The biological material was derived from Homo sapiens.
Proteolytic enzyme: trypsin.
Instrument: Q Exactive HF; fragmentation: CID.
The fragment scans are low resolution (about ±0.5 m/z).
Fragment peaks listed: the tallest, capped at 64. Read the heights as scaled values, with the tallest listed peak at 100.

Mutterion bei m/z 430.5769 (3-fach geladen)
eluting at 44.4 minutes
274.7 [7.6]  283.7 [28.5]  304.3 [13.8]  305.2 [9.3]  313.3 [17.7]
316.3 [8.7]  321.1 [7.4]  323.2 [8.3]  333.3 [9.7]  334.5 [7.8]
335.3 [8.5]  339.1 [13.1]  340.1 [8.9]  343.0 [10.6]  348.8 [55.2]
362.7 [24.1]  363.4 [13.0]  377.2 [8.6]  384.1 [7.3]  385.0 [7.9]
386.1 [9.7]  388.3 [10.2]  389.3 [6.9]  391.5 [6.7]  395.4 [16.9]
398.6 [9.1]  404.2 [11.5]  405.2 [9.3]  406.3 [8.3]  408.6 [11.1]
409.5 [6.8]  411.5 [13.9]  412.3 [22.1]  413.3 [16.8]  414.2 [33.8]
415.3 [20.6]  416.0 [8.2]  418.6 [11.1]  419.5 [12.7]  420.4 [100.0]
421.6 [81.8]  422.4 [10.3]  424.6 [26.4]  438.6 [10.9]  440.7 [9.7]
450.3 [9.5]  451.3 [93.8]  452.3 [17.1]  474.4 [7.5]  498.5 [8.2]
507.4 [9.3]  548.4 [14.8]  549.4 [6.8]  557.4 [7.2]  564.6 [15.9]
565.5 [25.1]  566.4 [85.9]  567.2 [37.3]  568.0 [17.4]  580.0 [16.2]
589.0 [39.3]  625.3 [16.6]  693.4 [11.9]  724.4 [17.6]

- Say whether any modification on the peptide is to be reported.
  Reportable modification: yes; a TMTpro tag on K8.

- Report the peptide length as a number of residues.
  Length: 8 residues.

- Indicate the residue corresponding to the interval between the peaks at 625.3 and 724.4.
  Gap of 99.1 observed, consistent with residue mass 99.1 for valine (V).

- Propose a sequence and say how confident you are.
  1. IYHPNVDK(tmtpro)	98%

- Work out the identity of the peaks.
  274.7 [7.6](unassigned)  283.7 [28.5](unassigned)  304.3 [13.8](unassigned)  305.2 [9.3](unassigned)  313.3 [17.7](b5^2)
316.3 [8.7](unassigned)  321.1 [7.4](unassigned)  323.2 [8.3](unassigned)  333.3 [9.7](unassigned)  334.5 [7.8](unassigned)
335.3 [8.5](unassigned)  339.1 [13.1](unassigned)  340.1 [8.9](unassigned)  343.0 [10.6](unassigned)  348.8 [55.2](unassigned)
362.7 [24.1](b6^2)  363.4 [13.0](unassigned)  377.2 [8.6](unassigned)  384.1 [7.3](unassigned)  385.0 [7.9](unassigned)
386.1 [9.7](unassigned)  388.3 [10.2](unassigned)  389.3 [6.9](unassigned)  391.5 [6.7](unassigned)  395.4 [16.9](unassigned)
398.6 [9.1](unassigned)  404.2 [11.5](unassigned)  405.2 [9.3](unassigned)  406.3 [8.3](unassigned)  408.6 [11.1](unassigned)
409.5 [6.8](unassigned)  411.5 [13.9](unassigned)  412.3 [22.1](unassigned)  413.3 [16.8](unassigned)  414.2 [33.8](b3)
415.3 [20.6](unassigned)  416.0 [8.2](unassigned)  418.6 [11.1](unassigned)  419.5 [12.7](unassigned)  420.4 [100.0](b7^2)
421.6 [81.8](unassigned)  422.4 [10.3](unassigned)  424.6 [26.4](unassigned)  438.6 [10.9](unassigned)  440.7 [9.7](unassigned)
450.3 [9.5](unassigned)  451.3 [93.8](y1)  452.3 [17.1](y1 iso1)  474.4 [7.5](unassigned)  498.5 [8.2](unassigned)
507.4 [9.3](y6^2)  548.4 [14.8](y2-H2O)  549.4 [6.8](unassigned)  557.4 [7.2](unassigned)  564.6 [15.9](unassigned)
565.5 [25.1](unassigned)  566.4 [85.9](y2)  567.2 [37.3](y2 iso1)  568.0 [17.4](unassigned)  580.0 [16.2](unassigned)
589.0 [39.3](y7^2)  625.3 [16.6](b5)  693.4 [11.9](unassigned)  724.4 [17.6](b6)

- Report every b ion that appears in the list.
  b3, b5, b6 and b7.

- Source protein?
  Ubiquitin-conjugating enzyme E2 N (UBE2N, P61088), residues 75 to 82; it is shared, with other genes numbering 1.

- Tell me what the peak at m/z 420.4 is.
  The m/z 420.4 peak is b7^2, meaning the first 7 residues (IYHPNVD), charge 2+.